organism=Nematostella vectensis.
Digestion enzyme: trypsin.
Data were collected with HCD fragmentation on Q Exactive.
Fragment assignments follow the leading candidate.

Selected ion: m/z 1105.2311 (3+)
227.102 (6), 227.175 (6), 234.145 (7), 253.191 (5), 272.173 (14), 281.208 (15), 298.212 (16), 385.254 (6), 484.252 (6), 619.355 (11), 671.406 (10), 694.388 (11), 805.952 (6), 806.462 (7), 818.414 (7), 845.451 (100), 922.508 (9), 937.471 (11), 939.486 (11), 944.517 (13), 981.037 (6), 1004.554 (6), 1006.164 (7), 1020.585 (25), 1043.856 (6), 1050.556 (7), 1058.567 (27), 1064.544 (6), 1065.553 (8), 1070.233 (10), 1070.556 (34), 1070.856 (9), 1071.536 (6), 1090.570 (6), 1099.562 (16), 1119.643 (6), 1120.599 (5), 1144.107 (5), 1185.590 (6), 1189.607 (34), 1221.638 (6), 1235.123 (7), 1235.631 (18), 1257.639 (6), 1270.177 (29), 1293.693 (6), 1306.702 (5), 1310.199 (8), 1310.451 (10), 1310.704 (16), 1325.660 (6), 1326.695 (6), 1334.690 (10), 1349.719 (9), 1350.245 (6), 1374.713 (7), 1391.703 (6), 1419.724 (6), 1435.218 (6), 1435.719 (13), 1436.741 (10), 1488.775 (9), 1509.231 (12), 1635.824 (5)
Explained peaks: 272.173 is y2+, 385.254 is y3+, 619.355 is y5+, 845.451 is y7+, 944.517 is y8+, 1058.567 is y9+, 1189.607 is y10+, 1374.713 is y11+, 1488.775 is y12+, 1635.824 is y13+, 818.414 is y13++, 939.486 is y15++, 1435.218 is y24++, 1006.164 is y25+++, 1043.856 is y26+++, 298.212 is b3+, 922.508 is b8+, 1050.556 is b9+, 1436.741 is b13+, 1185.590 is b20++, 1235.123 is b21++, 1391.703 is b24++, 1325.660 is y22-NH3++, 1419.724 is b13-NH3+, 1099.562 is parent-NH3+++, 227.102 is int PE, 1235.631 is b21++ M+1, 1435.719 is y24++ M+1
Sequence: LAIFSDKFQTGLDLEFNK[+57.0215]MNVPESFLPR
Match confidence: fairly confident
Lower-ranked matches: none
PTMs: carbamidomethylation on K18
Chemical formula: C152H233N37O44S
Theoretical neutral mass: 3312.6853 Da
Precursor error: -4.2 ppm
Explained intensity: 53%
Precursor neutral mass: 3312.671 Da
Residues whose order the peaks leave open: L1-A2, S5-F8, T10-D13, L14-E15, P22-E23, P27-R28